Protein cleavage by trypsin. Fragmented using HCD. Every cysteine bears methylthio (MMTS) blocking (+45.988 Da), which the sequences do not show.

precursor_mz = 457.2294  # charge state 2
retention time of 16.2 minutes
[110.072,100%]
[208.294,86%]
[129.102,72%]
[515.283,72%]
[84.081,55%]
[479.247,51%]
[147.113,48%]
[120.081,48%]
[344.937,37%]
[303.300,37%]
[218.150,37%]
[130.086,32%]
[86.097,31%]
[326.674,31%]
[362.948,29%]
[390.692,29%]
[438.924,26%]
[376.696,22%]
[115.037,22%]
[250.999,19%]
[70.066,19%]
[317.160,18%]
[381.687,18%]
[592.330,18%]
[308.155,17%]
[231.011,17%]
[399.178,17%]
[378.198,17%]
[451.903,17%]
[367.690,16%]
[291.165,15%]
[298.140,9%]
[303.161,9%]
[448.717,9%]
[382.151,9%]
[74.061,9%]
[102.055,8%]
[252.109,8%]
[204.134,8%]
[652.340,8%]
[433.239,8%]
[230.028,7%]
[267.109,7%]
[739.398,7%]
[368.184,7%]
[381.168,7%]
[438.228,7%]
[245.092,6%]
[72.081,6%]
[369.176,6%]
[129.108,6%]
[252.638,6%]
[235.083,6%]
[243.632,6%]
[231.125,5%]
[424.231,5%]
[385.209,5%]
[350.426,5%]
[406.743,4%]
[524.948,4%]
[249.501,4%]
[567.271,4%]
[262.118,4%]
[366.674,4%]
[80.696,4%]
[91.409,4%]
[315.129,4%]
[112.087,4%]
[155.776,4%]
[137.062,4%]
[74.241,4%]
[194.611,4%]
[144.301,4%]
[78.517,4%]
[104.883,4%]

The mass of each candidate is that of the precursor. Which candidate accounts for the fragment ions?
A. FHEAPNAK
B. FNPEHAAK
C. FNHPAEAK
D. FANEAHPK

C
b and y ion matches: 2 for A, 5 for B, 8 for C and 1 for D.

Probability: 95%
Assigned peaks: [(147.113, "y1 +K"), (218.150, "y2 +A"), (515.283, "y5 +PAE"), (652.340, "y6 +H"), (326.674, "y6++"), (262.118, "b2 +FN"), (399.178, "b3 +H"), (567.271, "b5 +PA"), (129.102, "y1-H2O"), (130.086, "y1-NH3"), (245.092, "b2-NH3"), (381.168, "b3-H2O"), (382.151, "b3-NH3"), (448.717, "prec-NH3++"), (298.140, "int. PAE"), (369.176, "int. PAEA"), (70.066, "imm. P"), (84.081, "imm. K-NH3"), (102.055, "imm. E"), (110.072, "imm. H"), (120.081, "imm. F")]
Likely co-fragmented peptide: HKHETFITSSGK [z=3] - y2 204.134, y3 291.165, y4 378.198, y5 479.247, y6 592.330, y7 739.398